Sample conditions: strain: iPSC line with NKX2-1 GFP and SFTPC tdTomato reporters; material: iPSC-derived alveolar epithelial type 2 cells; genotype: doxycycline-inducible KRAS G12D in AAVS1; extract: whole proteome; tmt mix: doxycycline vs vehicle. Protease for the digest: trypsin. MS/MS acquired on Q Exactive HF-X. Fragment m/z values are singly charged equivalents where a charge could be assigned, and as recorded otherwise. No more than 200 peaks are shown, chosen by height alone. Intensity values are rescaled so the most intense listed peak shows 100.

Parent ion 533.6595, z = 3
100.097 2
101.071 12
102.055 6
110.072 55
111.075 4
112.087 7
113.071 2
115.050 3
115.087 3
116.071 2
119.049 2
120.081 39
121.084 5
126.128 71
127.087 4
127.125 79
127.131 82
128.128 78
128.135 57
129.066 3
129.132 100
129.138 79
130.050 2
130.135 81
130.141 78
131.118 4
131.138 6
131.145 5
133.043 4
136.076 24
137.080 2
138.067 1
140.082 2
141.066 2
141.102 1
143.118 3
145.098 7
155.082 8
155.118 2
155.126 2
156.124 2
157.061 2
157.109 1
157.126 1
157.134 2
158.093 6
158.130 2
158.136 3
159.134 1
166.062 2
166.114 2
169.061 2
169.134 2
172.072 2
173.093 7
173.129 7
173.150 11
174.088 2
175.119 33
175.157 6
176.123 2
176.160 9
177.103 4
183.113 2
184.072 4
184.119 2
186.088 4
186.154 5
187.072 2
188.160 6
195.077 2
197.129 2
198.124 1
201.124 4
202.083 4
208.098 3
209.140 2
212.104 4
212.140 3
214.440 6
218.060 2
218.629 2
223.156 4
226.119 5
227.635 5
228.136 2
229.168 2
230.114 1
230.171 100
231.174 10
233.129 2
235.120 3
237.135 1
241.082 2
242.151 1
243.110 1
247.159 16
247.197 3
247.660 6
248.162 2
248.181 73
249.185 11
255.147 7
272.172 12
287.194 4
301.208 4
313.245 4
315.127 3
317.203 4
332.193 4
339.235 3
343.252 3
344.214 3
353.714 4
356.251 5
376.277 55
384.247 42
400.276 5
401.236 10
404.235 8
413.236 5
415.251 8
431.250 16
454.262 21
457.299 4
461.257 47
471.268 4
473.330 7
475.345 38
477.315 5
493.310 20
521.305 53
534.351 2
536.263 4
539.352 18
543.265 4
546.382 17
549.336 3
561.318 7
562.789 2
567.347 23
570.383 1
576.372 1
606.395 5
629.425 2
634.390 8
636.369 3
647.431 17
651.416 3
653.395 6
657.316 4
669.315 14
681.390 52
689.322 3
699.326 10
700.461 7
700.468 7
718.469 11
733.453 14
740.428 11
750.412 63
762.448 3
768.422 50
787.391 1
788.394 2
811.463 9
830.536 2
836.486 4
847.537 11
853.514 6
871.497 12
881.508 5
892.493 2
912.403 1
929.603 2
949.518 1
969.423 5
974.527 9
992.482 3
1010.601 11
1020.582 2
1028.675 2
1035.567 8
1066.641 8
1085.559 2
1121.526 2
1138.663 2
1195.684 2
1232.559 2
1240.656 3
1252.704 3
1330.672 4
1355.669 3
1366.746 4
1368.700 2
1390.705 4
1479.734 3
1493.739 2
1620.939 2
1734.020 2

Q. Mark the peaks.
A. y1 376.277, y2 475.345, y3 546.382, y4 647.431, y5 718.469, b2 454.262, b2++ 227.635, b3 567.347, b4 681.390, b5 768.422, b6 881.508, y4-H2O 629.425, y5-H2O 700.461, b2-H2O++ 218.629, b3-H2O 549.336, b4-H2O++ 332.193, b5-H2O 750.412, a1 339.235, a3 539.352, a4 653.395, a5 740.428, a6 853.514, imm H 110.072, intact tag 230.171, tag reporter 126.128, tag reporter 127.125, tag reporter 127.131, tag reporter 128.128, tag reporter 128.135, tag reporter 129.132, tag reporter 129.138, tag reporter 130.135, tag reporter 130.141, tag reporter 131.138, tag reporter 131.145, imm H isotope 111.075, b2++ isotope 228.136, intact tag isotope 231.174

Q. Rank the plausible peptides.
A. (tmt)-HSLNSLATAVK(tmt)
ID confidence: 99%
Alternative assignments: nothing close

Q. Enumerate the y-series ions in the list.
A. y1, y2, y3, y4 and y5.

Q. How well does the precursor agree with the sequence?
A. Expected m/z 533.6592; deviation +0.6 ppm.